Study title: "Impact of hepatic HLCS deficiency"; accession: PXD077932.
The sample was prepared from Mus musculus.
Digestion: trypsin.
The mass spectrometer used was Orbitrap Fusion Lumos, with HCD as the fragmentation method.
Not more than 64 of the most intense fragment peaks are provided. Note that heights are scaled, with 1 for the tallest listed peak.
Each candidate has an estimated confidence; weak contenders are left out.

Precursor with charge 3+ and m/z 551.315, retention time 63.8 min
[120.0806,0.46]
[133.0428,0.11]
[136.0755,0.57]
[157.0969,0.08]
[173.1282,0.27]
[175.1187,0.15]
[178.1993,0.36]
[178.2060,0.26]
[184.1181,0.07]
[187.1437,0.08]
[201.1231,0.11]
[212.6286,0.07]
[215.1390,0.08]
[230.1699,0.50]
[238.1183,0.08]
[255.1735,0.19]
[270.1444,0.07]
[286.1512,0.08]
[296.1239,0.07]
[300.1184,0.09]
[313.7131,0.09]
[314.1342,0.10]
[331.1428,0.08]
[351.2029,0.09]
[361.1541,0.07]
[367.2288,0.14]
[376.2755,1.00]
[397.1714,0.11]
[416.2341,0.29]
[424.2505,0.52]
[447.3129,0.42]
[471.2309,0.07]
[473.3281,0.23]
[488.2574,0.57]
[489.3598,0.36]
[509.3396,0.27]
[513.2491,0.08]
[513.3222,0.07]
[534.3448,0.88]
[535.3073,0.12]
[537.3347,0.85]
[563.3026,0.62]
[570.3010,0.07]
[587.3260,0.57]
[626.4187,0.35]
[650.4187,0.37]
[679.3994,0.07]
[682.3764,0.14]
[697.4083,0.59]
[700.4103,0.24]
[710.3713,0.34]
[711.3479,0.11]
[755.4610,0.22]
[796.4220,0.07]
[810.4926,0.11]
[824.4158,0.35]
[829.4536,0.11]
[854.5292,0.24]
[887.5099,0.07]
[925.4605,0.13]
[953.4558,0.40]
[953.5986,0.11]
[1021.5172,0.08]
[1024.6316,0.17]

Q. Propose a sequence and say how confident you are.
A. SLC[Carbamidomethyl]LGPTLIYSAK[TMT6plex] (secure, 99%)

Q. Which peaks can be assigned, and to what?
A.
immonium C(cam)	133.0428
immonium Y	136.0755
a2	173.1282
b2	201.1231
cleaved tag	230.1699
int C[Carbamidomethyl]LG	331.1428
b3	361.1541
y1	376.2755
y2	447.3129
b5-H2O	513.2491
y3	534.3448
y4-H2O	679.3994
y4	697.4083
b7-H2O	711.3479
y5	810.4926
y7	1024.6316

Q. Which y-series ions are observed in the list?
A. y1, y2, y3, y4, y5 and y7.

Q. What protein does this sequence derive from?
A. Succinate dehydrogenase cytochrome b560 subunit, mitochondrial (Sdhc, Q9CZB0), residues 105 to 117.